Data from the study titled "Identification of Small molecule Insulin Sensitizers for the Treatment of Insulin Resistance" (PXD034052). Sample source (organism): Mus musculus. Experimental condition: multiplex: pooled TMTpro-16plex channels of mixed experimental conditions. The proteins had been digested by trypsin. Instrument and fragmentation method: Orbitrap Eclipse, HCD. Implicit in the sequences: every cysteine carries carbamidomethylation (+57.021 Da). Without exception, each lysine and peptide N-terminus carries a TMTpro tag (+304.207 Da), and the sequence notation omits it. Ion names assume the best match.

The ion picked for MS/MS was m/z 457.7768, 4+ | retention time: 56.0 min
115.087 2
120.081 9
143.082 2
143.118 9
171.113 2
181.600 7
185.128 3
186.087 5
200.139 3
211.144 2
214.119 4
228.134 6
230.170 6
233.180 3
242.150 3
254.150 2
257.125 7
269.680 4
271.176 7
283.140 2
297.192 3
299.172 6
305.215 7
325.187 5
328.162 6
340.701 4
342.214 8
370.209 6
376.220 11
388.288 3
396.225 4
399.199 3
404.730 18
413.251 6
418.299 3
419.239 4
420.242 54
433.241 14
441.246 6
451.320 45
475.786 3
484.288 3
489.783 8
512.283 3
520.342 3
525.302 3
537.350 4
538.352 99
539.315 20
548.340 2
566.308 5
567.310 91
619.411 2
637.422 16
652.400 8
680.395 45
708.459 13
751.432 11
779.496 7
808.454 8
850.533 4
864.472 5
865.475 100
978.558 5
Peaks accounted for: [(115.087, "internal AA-CO"), (120.081, "imm F"), (143.082, "internal AA"), (143.118, "internal GI-CO"), (171.113, "internal GI"), (185.128, "internal LA"), (186.087, "internal AGG"), (214.119, "internal AAA"), (228.134, "internal GGI"), (242.150, "internal LAG"), (269.680, "y2++"), (299.172, "internal LAGG"), (305.215, "cleaved tag"), (420.242, "b1"), (451.320, "y1"), (520.342, "y2-H2O"), (538.352, "y2"), (539.315, "a2"), (567.310, "b2"), (619.411, "y3-H2O"), (637.422, "y3"), (652.400, "a3"), (680.395, "b3"), (708.459, "y4"), (751.432, "b4"), (779.496, "y5"), (808.454, "b5"), (850.533, "y6"), (865.475, "b6"), (978.558, "b7")]
Sequence: DFLAGGIAAAVSK
Match probability: 99%
Mods: only the fixed ones; Formula: C71[13C]14H140N16[15N]4O23; Calculated mass: 1827.0751 Da; Precursor error: +1.6 ppm; Matched intensity: 77%; Bonds covered: 12 of 12